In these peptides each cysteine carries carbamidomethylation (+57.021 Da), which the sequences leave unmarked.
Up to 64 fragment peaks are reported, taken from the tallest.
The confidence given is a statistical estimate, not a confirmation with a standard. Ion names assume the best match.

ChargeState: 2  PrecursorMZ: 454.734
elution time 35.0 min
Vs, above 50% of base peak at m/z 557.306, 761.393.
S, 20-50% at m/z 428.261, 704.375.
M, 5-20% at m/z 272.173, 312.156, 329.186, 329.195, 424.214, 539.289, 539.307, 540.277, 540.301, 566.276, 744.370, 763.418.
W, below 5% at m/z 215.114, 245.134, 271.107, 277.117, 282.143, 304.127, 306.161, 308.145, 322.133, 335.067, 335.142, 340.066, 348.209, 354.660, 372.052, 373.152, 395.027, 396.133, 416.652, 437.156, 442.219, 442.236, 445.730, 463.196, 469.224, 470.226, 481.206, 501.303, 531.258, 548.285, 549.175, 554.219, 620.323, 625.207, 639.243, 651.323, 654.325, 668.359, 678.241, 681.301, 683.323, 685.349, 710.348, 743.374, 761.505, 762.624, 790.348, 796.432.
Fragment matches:
272.173,y_2
277.117,internal-FE
329.195,y_3
428.261,y_4
445.730,precursor-18^2
463.196,b_4-18
481.206,b_4
539.289,y_5-18
540.277,y_5-17
557.306,y_5
704.375,y_6
743.374,y_7-18
744.370,y_7-17
761.393,y_7
Likeliest peptide: FGFEVGPR
Confidence: 0.99
Not ruled out: none in contention
Formula: C43H61N11O11
Matched intensity: 62%
Backbone bonds with an ion: 6 of 7
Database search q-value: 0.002
From protein: NAD(P)H-quinone reductase (CCNA_00279, A0A0H3C375)
Protein positions: 109-116
Stretches of unproven order: P7-R8

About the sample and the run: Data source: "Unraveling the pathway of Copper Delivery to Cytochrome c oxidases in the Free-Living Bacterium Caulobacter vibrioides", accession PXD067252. Species: Caulobacter vibrioides NA1000. Sample conditions: strain: NA1000; material: whole cells. Protein cleavage by trypsin. Measured on timsTOF Pro.